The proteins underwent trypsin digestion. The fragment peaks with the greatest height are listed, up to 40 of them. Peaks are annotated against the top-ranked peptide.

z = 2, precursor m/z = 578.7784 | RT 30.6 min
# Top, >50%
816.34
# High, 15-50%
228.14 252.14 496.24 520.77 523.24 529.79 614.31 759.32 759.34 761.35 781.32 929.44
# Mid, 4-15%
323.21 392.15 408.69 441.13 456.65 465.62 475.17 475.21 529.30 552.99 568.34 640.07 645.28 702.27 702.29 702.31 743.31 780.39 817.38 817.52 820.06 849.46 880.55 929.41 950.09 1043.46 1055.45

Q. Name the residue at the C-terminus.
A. That is arginine (R).

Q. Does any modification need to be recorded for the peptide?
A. Yes, it is modified: phosphorylation on Y10.

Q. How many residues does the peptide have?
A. It has 11 residues.

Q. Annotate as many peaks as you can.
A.
m/z 475.17: y3 +GY[Phospho]R
m/z 645.28: y5 +GL
m/z 702.31: y6 +G
m/z 759.32: y7 +G
m/z 816.34: y8 +G
m/z 929.41: y9 +I
m/z 1043.46: y10 +N
m/z 228.14: b2 +LN
m/z 323.21: b3-H2O
m/z 529.79: parent-H3PO4²⁺

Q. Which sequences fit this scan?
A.
#1 LNIGGGGLGY[Phospho]R (prob. 0.99)

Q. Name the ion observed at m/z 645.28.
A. The peak at m/z 645.28 is y5: the last 5 residues (GLGYR), charge 1+.

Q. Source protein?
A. ATP-dependent RNA helicase DDX42 (DDX42, Q86XP3), residues 651 to 661.